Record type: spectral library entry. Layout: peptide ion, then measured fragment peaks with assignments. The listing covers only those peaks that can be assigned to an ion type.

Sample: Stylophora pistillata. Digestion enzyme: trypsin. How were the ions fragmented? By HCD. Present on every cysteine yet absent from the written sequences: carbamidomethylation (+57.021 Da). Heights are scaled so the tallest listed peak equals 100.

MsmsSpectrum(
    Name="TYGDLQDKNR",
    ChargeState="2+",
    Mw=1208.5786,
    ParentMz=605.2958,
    msms=[(136.076, 9, "imm. Y"), (175.119, 8, "y1"), (193.097, 4, "int. YG-CO"), (221.092, 1, "int. YG"), (237.123, 100, "a2"), (265.118, 18, "b2"), (289.160, 5, "y2"), (322.137, 3, "b3"), (336.118, 6, "int. YGD"), (387.218, 9, "y6^2"), (417.256, 18, "y3"), (437.165, 7, "b4"), (444.728, 6, "y7^2"), (464.236, 1, "y8-H2O^2"), (464.728, 3, "y8-NH3^2"), (473.241, 31, "y8^2"), (532.287, 13, "y4"), (546.258, 2, "y9-NH3^2"), (554.772, 21, "y9^2"), (596.289, 10, "parent-H2O^2"), (642.330, 2, "y5-H2O"), (643.318, 4, "y5-NH3"), (660.342, 19, "y5"), (773.426, 27, "y6"), (888.454, 11, "y7"), (927.466, 4, "y8-H2O"), (928.449, 7, "y8-NH3"), (945.474, 91, "y8"), (1108.540, 4, "y9")]
)
Reliability: 0.99

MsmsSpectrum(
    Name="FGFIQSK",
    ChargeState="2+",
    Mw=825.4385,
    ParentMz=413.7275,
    msms=[(120.081, 100, "imm. F"), (129.102, 11, "y1-H2O"), (130.086, 3, "y1-NH3"), (147.113, 5, "y1"), (177.102, 10, "a2"), (205.097, 10, "b2"), (216.098, 2, "int. QS"), (216.134, 1, "y2-H2O"), (233.165, 4, "int. FI-CO"), (234.144, 8, "y2"), (242.150, 3, "int. IQ"), (261.160, 1, "int. FI"), (318.180, 4, "int. GFI"), (344.192, 5, "y3-H2O"), (345.178, 7, "y3-NH3"), (362.203, 8, "y3"), (389.219, 1, "int. FIQ"), (475.287, 11, "y4"), (622.354, 12, "y5"), (662.355, 1, "y6-NH3"), (679.377, 29, "y6")]
)
Reliability: 0.99

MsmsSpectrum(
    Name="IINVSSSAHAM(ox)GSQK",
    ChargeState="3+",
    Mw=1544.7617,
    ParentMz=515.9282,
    msms=[(129.102, 100, "y1-H2O"), (130.087, 14, "y1-NH3"), (147.113, 26, "y1"), (199.180, 67, "a2"), (227.175, 18, "b2"), (258.146, 3, "y2-NH3"), (341.219, 11, "b3"), (387.683, 6, "y7^2"), (466.722, 7, "y9^2"), (478.233, 3, "y14^3"), (510.230, 13, "y10^2"), (521.747, 14, "y11-CH4SO^2"), (553.748, 31, "y11^2"), (566.261, 3, "y5"), (603.289, 16, "y12^2"), (628.309, 16, "y13-CH4SO^2"), (637.298, 9, "y6"), (651.796, 6, "y13-NH3^2"), (660.302, 26, "y13^2"), (710.356, 6, "y7-CH4SO"), (716.842, 5, "y14^2"), (774.361, 22, "y7"), (932.437, 16, "y9"), (1019.456, 7, "y10"), (1042.489, 14, "y11-CH4SO"), (1106.488, 21, "y11")]
)
Reliability: 0.99

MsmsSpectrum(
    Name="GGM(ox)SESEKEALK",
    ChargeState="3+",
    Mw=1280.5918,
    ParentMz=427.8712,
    msms=[(129.102, 97, "y1-H2O"), (130.086, 34, "y1-NH3"), (147.113, 50, "y1"), (189.086, 16, "int. SE-CO"), (198.089, 3, "b3-CH4SO"), (205.065, 3, "int. GM(ox)"), (217.082, 15, "int. SE"), (235.073, 8, "int. M(ox)S"), (260.197, 4, "y2"), (262.086, 12, "b3"), (294.690, 4, "y5^2"), (331.234, 14, "y3"), (389.857, 9, "y10^3"), (402.726, 36, "y7^2"), (406.537, 25, "parent-CH4SO^3"), (408.863, 10, "y11^3"), (421.868, 5, "parent-H2O^3"), (442.266, 9, "y4-H2O"), (458.245, 15, "y8-H2O^2"), (460.278, 24, "y4"), (467.249, 13, "y8^2"), (501.759, 52, "y9-H2O^2"), (510.764, 100, "y9^2"), (552.285, 26, "y10-CH4SO^2"), (575.276, 12, "y10-H2O^2"), (584.280, 36, "y10^2"), (588.370, 19, "y5"), (717.410, 5, "y6"), (804.447, 40, "y7"), (933.494, 8, "y8"), (1020.518, 4, "y9"), (1022.420, 3, "b10")]
)
Reliability: 0.99

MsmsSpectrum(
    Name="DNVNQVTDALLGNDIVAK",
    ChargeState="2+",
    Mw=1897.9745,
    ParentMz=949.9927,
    msms=[(129.102, 25, "y1-H2O"), (130.086, 9, "y1-NH3"), (147.113, 19, "y1"), (185.129, 2, "int. AL"), (200.138, 3, "y2-H2O"), (201.123, 8, "y2-NH3"), (202.081, 3, "a2"), (212.066, 3, "b2-H2O"), (214.118, 8, "int. NV"), (218.150, 19, "y2"), (228.133, 4, "int. QV"), (229.118, 7, "int. DI"), (230.077, 55, "b2"), (243.108, 18, "int. NQ"), (301.149, 6, "a3"), (311.135, 3, "b3-H2O"), (317.218, 21, "y3"), (329.145, 24, "b3"), (342.176, 14, "int. VNQ"), (343.161, 2, "int. NDI"), (400.179, 6, "int. LGND"), (430.301, 9, "y4"), (443.187, 10, "b4"), (545.325, 8, "y5"), (554.221, 14, "b5-NH3"), (571.244, 29, "b5"), (653.286, 18, "b6-NH3"), (659.367, 9, "y6"), (670.314, 17, "b6"), (716.393, 71, "y7"), (754.336, 6, "b7-NH3"), (771.359, 6, "b7"), (829.479, 41, "y8"), (940.978, 6, "parent-H2O^2"), (942.568, 27, "y9"), (957.429, 8, "b9"), (1013.596, 24, "y10"), (1052.508, 4, "b10-H2O"), (1053.504, 5, "b10-NH3"), (1070.499, 3, "b10"), (1128.630, 33, "y11"), (1166.574, 3, "b11-NH3"), (1212.635, 3, "y12-NH3"), (1229.669, 100, "y12"), (1328.743, 41, "y13"), (1439.756, 7, "y14-NH3"), (1456.773, 11, "y14"), (1553.788, 3, "y15-NH3"), (1570.822, 12, "y15")]
)
Reliability: 0.99

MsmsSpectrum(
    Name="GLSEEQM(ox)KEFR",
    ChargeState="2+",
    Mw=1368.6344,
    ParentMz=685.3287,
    msms=[(120.081, 55, "imm. F"), (143.118, 78, "a2"), (171.113, 50, "b2"), (175.119, 61, "y1"), (240.134, 22, "b3-H2O"), (258.145, 36, "b3"), (322.187, 45, "y2"), (451.230, 22, "y3"), (568.271, 45, "y9-CH4SO^2"), (600.273, 55, "y9^2"), (653.324, 100, "parent-CH4SO^2"), (662.360, 13, "y5-CH4SO"), (676.322, 32, "parent-H2O^2"), (790.423, 20, "y6-CH4SO"), (854.414, 19, "y6"), (983.451, 26, "y7"), (1112.515, 29, "y8"), (1135.544, 20, "y9-CH4SO"), (1199.536, 27, "y9")]
)
Reliability: 0.99